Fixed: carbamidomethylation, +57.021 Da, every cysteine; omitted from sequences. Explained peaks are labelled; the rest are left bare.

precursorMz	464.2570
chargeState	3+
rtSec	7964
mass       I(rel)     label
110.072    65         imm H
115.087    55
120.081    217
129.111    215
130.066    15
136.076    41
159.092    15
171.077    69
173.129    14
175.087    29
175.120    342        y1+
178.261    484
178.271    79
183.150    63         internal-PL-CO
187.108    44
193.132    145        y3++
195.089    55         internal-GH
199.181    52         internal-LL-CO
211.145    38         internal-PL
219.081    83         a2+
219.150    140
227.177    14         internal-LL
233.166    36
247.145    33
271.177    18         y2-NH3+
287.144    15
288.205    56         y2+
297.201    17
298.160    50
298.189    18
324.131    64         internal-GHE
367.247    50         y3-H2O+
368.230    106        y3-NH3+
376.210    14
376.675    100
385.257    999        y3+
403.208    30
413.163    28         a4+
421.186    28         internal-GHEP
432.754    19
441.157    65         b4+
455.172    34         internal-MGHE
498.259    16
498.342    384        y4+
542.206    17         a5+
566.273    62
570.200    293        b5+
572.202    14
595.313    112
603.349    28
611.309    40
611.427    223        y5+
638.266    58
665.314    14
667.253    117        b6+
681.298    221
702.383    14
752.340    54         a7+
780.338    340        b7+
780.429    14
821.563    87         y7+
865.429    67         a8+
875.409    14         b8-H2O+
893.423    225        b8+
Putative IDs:
  DMGHEPLLLPLR: firm
PTMs: none | Elemental formula: C62H103N17O17S | Theoretical neutral mass: 1389.7439 Da | Matched intensity: 64% | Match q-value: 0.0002 | Residues the ladder does not order: D1-H4

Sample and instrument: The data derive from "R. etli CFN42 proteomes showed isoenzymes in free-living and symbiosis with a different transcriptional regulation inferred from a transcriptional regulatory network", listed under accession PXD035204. The origin of the sample is Rhizobium etli CFN 42. Recorded for this sample: strain: CFN42; material: bacteroids from root nodules; setting: symbiosis with Phaseolus vulgaris; time: 18 days post-inoculation. Protease used: trypsin. MS2 spectra: HCD, acquired on LTQ.